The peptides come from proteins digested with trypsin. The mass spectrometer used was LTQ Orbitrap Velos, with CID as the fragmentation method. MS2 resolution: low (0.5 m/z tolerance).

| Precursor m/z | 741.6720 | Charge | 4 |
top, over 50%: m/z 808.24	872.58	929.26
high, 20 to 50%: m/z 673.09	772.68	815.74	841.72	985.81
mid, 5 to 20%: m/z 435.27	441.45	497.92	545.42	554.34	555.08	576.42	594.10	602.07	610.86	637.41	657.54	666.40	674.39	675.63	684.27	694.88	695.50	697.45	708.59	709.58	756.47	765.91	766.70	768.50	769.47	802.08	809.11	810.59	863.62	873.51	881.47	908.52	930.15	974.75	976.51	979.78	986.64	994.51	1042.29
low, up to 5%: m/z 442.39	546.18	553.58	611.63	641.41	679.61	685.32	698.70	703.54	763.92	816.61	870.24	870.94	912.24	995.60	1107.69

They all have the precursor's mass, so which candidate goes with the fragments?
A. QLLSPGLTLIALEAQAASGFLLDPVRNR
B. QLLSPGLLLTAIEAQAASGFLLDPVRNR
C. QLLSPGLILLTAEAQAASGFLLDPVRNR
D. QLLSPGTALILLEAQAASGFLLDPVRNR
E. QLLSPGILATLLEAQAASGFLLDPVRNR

Answer: D (QLLSPGTALILLEAQAASGFLLDPVRNR).

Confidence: confident, 99%
Peak labels: 497.92 [b10^2+], 594.10 [y10^2+], 637.41 [y11^2+], 641.41 [y5], 673.09 [y12^2+], 697.45 [b7], 708.59 [y13^2+], 756.47 [y6], 768.50 [b8], 772.68 [y14^2+], 808.24 [y15^2+], 810.59 [b16^2+], 841.72 [y24^3+], 863.62 [y16-H2O^2+ or b9-H2O], 872.58 [y16^2+], 881.47 [b9], 929.26 [y17^2+], 985.81 [y18^2+], 994.51 [b10], 995.60 [b10 13C], 1042.29 [y19^2+], 1107.69 [b11]